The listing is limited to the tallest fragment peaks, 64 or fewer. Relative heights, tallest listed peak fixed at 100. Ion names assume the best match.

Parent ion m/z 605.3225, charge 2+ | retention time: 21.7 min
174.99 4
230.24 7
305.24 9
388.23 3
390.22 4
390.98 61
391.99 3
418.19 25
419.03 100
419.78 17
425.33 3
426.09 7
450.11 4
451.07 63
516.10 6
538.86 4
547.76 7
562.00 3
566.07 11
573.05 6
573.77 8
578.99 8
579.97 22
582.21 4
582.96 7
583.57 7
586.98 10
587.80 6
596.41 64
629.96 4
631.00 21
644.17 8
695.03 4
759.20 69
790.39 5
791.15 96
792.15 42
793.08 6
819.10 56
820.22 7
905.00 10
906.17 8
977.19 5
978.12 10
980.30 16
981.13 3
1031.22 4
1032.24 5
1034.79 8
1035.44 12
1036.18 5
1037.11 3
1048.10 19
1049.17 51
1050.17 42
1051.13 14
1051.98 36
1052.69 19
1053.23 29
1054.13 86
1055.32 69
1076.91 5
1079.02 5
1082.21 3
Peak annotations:
mz,ion
174.99,y1+
390.98,y3+
792.15,y7+
418.19,b1+
819.10,b5+
1035.44,b7+
390.22,a1+
596.41,prec-H2O++
391.99,y3+ 13C
793.08,y7+ 13C
820.22,b5+ 13C
Interpretation: [TMTpro]-LTGQDSER
Posterior probability: 75%
Measured neutral mass: 1208.630 Da

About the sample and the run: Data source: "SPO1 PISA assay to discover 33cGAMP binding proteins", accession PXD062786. Species sampled: Bacillus phage SPO1. Sample details: material: phage-infected cell lysate; extract: soluble protein after heat treatment (PISA); multiplexed conditions: buffer control, 3′3′-cGAMP 200 µM, 3′3′-cGG 200 µM; heat gradient 48–58 °C. Proteins were subjected to digestion with trypsin. Spectra from Orbitrap Eclipse, fragmentation method CID. Expect fragment mass errors of up to 0.5 m/z.